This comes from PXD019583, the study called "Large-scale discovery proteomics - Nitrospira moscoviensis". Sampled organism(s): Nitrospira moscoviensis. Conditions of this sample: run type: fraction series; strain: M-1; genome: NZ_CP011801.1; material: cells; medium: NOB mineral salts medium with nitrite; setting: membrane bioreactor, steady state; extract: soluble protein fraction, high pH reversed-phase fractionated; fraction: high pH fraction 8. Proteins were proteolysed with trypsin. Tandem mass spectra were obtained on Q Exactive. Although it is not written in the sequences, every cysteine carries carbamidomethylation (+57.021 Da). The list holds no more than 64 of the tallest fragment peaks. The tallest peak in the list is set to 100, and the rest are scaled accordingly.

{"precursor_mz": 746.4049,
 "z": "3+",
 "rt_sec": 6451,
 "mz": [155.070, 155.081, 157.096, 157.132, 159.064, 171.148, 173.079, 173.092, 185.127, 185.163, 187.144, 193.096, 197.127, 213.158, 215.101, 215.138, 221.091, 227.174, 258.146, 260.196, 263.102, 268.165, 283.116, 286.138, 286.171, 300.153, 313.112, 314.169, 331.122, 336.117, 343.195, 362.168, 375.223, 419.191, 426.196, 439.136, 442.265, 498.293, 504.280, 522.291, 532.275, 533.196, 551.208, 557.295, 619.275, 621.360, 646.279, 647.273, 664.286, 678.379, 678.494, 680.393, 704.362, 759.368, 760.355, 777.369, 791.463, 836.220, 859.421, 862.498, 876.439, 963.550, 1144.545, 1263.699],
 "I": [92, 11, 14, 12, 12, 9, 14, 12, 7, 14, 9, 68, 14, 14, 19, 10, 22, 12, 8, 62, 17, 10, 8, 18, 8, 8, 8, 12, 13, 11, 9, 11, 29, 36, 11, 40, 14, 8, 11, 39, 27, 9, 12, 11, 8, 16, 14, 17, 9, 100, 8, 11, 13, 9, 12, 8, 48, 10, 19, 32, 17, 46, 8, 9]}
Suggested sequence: GYDNTILVVDAITALGVFDIK (prob. 99%)
Modified residues: none
Molecular formula: C103H165N23O32
Theoretical neutral mass: 2236.1991 Da
Backbone bonds with an ion: 14 of 20
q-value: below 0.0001
Protein match: Serine-glyoxylate transaminase (sgaA, A0A0K2GGS4)
Location: 156-176
Peak annotations: 260.196 is y2 | 375.223 is y3 | 522.291 is y4 | 621.360 is y5 | 678.379 is y6 | 791.463 is y7 | 862.498 is y8 | 963.550 is y9 | 221.091 is b2 | 336.117 is b3 | 551.208 is b5 | 664.286 is b6 | 777.369 is b7 | 876.439 is b8 | 504.280 is y4-H2O | 533.196 is b5-H2O | 646.279 is b6-H2O | 647.273 is b6-NH3 | 759.368 is b7-H2O | 760.355 is b7-NH3 | 859.421 is b8-NH3 | 1144.545 is b11-NH3 | 193.096 is a2 | 155.081 is int TA-H2O | 157.096 is int GV | 157.132 is int AI-CO | 173.092 is int TA | 185.127 is int AI | 185.163 is int LV-CO | 187.144 is int TI-CO | 197.127 is int TI-H2O | 213.158 is int LV | 215.101 is int VD | 215.138 is int TI | 227.174 is int IL | 263.102 is int FD | 286.138 is int VDA | 300.153 is int DAI | 313.112 is int DNT-H2O | 314.169 is int VVD | 331.122 is int DNT | 343.195 is int TALG | 362.168 is int VFD | 419.191 is int GVFD | 442.265 is int NTIL